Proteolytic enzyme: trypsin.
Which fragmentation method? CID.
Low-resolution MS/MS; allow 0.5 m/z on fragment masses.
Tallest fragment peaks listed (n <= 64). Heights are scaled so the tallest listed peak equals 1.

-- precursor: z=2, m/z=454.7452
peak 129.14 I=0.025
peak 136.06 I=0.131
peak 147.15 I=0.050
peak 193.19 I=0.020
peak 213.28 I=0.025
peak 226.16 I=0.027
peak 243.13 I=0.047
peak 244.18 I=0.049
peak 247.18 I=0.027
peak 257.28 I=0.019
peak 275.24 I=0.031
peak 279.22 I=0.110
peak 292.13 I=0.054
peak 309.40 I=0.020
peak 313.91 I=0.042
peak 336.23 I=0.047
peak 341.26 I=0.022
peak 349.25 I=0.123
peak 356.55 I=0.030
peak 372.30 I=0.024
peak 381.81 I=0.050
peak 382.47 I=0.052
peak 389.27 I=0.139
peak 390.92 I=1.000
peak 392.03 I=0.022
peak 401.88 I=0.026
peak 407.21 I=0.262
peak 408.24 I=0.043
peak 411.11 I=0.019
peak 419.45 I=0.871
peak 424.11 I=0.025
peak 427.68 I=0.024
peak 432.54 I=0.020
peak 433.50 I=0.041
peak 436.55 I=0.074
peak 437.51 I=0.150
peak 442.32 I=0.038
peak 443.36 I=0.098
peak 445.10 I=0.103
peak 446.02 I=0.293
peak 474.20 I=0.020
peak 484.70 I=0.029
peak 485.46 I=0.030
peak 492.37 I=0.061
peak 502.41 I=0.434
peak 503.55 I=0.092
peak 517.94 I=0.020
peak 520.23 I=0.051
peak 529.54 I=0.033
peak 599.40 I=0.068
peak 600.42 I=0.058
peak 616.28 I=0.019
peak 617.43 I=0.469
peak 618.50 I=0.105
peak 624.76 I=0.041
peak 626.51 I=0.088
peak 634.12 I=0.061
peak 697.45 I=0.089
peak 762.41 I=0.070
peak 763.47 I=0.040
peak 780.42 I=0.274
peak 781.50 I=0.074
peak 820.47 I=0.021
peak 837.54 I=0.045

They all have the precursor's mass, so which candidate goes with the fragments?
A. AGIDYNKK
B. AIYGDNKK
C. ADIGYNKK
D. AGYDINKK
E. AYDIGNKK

Answer: D
Counting the matched b and y ions gives 12 for A, 9 for B, 9 for C, 17 for D and 10 for E.

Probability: 99%
Ions assigned: {"Imm-Y": 136.06, "y1": 147.15, "y2": 275.24, "b3": 292.13, "y3-NH3": 372.30, "y3": 389.27, "y6²⁺": 390.92, "b4": 407.21, "b4 iso1": 408.24, "y7²⁺": 419.45, "p-H2O²⁺": 446.02, "y4": 502.41, "y4 iso1": 503.55, "b5": 520.23, "y5-H2O": 599.40, "b6-H2O": 616.28, "y5": 617.43, "y5 iso1": 618.50, "y6": 780.42, "y6 iso1": 781.50, "y7-NH3": 820.47, "y7": 837.54}